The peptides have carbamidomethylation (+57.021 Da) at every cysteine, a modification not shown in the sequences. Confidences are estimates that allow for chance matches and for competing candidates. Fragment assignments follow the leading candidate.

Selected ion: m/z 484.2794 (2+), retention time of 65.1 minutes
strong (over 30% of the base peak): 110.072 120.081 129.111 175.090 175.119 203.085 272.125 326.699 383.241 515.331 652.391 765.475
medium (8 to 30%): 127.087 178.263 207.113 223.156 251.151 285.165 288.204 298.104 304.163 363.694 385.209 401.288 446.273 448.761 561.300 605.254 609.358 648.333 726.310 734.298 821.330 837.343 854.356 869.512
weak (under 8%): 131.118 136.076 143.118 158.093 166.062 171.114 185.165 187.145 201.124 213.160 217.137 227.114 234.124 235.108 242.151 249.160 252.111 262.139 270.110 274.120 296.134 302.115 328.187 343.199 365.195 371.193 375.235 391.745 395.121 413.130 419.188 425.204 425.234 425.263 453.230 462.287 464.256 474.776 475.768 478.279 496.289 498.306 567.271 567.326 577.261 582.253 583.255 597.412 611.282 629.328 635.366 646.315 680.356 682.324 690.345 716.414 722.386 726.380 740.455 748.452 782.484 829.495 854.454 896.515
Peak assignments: y1 175.12 | y2 288.20 | y3 401.29 | y4 515.33 | y5 652.39 | y5²⁺ 326.70 | y6 765.48 | y6²⁺ 383.24 | y7 896.52 | y7²⁺ 448.76 | b2 203.09 | b4 453.23 | b5 567.27 | b6 680.36 | y1-NH3 158.09 | y4-NH3 498.31 | y5-NH3 635.37 | y6-NH3 748.45 | a2 175.09 | a4 425.23 | precursor-NH3²⁺ 475.77 | int(LH-CO) 223.16 | int(LH) 251.15 | int(HN) 252.11 | int(LHN) 365.20 | int(LHNI) 478.28 | imm(H) 110.07
Rank 1: AMLHNILR
Assignment confidence: 99%
Mods: none; Formula: C42H74N14O10S; Calculated monoisotopic mass: 966.5433 Da; Protein: Hemolysin protein (RHE_CH00373, Q2KD91); Protein's organism: Rhizobium etli; Observed mass: 966.544 Da; Stretches of unproven order: none

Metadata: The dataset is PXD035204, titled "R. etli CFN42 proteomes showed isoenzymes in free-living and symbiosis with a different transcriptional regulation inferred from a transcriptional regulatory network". The sample was obtained from Rhizobium etli CFN 42. Sample conditions: strain: CFN42; material: free-living cells; setting: free-living culture; time: 6 h growth; medium: minimal medium with ammonium chloride and succinate. The sample was digested using trypsin. Measured on LTQ (HCD).